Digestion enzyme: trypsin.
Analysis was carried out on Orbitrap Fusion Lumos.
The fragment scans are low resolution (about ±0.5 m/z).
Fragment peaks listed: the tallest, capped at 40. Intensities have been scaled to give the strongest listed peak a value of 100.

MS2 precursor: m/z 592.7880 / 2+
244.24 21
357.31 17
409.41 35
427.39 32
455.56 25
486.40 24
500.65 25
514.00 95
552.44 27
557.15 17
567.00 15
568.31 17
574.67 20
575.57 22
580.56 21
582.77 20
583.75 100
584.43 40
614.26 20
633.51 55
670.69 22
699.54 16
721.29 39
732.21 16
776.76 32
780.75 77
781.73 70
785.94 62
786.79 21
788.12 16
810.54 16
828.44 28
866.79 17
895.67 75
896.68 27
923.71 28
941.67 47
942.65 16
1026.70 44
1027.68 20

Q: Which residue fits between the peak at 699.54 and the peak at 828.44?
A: Measured gap 128.90 versus residue mass 129.04: a match to glutamate (E).

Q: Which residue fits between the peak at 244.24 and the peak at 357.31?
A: The difference is 113.07, which corresponds to leucine or isoleucine (L/I), residue mass 113.08.

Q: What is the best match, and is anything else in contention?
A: ASMDFFELPK (confidence 0.99)

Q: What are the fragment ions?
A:
244.24: y2
357.31: y3
486.40: y4
514.00: y8 2+
552.44: b5
583.75: precursor-H2O 2+
633.51: y5
699.54: b6
780.75: y6
810.54: b7-H2O
828.44: b7
895.67: y7
896.68: y7 13C
923.71: b8-H2O
941.67: b8
942.65: b8 13C
1026.70: y8
1027.68: y8 13C

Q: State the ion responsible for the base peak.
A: The identity of the m/z 583.75 peak is precursor-H2O 2+: the whole peptide after loss of water.

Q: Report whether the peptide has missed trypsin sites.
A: Count: 0.

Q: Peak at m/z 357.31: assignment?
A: mz=357.31; ion=y3; description=the last 3 residues (LPK), charge 1+

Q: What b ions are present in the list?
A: b5, b6, b7 and b8.